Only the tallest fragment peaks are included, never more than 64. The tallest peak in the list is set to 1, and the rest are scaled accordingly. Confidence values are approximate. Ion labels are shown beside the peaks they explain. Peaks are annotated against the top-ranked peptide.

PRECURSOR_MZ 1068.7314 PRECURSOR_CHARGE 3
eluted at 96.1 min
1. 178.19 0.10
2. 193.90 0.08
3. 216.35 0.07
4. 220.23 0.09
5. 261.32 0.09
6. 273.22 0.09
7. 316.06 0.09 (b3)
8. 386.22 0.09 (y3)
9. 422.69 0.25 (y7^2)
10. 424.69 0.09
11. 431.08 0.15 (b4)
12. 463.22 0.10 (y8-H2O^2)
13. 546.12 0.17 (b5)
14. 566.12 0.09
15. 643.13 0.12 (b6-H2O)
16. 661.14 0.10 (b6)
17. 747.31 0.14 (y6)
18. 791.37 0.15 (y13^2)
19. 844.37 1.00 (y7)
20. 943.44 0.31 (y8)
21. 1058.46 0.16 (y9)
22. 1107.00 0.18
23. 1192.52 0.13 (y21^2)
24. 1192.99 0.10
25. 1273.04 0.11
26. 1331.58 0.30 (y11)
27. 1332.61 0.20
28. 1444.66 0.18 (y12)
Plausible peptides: {"C[+39.9949]DGDDDC[+57.0215]GDGSDEELHLC[+57.0215]LDVPC[+57.0215]NSPNR": "uncertain"}
Observed mass: 3203.172 Da

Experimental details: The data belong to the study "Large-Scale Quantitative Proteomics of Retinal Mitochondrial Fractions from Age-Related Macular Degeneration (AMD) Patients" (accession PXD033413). The biological material was derived from Homo sapiens. Protein digestion was performed with trypsin. MS used: Orbitrap Fusion Lumos.